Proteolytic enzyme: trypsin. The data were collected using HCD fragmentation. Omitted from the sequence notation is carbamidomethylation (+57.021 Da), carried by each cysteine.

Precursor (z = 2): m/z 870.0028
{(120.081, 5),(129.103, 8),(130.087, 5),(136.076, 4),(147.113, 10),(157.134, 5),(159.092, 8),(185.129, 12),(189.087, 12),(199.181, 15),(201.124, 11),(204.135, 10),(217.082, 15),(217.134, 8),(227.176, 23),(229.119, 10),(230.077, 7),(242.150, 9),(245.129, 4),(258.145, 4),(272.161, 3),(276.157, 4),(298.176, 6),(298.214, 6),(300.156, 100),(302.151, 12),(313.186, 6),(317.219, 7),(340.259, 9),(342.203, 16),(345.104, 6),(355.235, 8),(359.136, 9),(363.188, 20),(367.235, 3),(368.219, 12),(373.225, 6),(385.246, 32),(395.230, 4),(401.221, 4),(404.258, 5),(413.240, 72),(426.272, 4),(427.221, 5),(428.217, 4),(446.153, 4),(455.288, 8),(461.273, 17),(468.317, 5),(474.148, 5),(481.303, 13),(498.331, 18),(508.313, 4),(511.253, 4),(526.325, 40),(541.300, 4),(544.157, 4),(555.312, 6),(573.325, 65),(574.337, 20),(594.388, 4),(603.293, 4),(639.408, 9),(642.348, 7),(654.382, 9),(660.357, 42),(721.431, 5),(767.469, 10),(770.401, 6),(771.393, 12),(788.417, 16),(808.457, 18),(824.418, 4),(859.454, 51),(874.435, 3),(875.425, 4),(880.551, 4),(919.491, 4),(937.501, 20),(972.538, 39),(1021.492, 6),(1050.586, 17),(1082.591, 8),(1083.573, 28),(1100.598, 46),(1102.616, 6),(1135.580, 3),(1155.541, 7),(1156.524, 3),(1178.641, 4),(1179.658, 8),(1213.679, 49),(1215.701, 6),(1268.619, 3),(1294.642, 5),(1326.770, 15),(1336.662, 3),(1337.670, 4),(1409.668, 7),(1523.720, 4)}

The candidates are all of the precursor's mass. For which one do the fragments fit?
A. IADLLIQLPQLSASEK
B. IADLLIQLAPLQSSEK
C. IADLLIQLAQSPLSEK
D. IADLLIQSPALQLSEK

IADLLIQLAQSPLSEK, option C. Counting the matched b and y ions gives 15 for A, 16 for B, 18 for C and 13 for D.

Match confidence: 99%
Explained peaks:
147.113: y1
276.157: y2
363.188: y3
573.325: y5
660.357: y6
788.417: y7
859.454: y8
972.538: y9
1100.598: y10
1213.679: y11
1326.770: y12
185.129: b2
300.156: b3
413.240: b4
526.325: b5
639.408: b6
767.469: b7
880.551: b8
129.103: y1-H2O
130.087: y1-NH3
258.145: y2-H2O
555.312: y5-H2O
642.348: y6-H2O
770.401: y7-H2O
771.393: y7-NH3
1082.591: y10-H2O
1083.573: y10-NH3
395.230: b4-H2O
508.313: b5-H2O
157.134: a2
272.161: a3
385.246: a4
498.331: a5
189.087: int SE-CO
199.181: int LL-CO
201.124: int LS
217.082: int SE
227.176: int LL
229.119: int DL
242.150: int IQ
298.176: int SPL
313.186: int QLA
340.259: int LLI
342.203: int DLL
355.235: int LIQ
426.272: int IQLA
427.221: int PLSE
455.288: int DLLI
468.317: int LLIQ